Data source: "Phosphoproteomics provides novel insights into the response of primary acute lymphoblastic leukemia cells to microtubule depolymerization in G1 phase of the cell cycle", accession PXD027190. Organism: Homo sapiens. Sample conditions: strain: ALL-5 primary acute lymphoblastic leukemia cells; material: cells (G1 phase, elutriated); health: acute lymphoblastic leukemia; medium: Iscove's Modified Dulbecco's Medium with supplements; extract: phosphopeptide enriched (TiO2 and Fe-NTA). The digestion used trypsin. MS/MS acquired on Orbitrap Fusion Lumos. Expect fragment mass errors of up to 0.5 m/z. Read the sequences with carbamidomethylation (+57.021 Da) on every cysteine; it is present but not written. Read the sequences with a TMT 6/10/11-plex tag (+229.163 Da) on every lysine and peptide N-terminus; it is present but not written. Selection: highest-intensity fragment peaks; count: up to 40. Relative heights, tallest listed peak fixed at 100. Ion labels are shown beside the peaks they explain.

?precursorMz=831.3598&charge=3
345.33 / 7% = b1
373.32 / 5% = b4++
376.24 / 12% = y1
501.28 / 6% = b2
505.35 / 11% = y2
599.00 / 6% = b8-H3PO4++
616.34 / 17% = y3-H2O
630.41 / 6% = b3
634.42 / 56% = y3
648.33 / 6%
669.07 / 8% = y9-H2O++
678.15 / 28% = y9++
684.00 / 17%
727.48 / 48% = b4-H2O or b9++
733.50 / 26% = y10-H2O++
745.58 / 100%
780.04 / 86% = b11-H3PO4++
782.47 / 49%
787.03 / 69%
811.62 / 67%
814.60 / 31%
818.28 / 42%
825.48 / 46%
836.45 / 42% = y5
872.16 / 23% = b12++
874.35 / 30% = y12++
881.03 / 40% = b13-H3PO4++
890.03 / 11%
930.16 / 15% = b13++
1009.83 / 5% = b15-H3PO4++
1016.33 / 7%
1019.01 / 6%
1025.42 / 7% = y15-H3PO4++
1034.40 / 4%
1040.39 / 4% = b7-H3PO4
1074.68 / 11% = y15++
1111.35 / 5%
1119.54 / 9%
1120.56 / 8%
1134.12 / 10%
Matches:
1. DREDS(ph)PERCSDSDEEK (confidence 0.50)
2. DREDSPERCS(ph)DSDEEK (confidence 0.50)
Protein's organism: Homo sapiens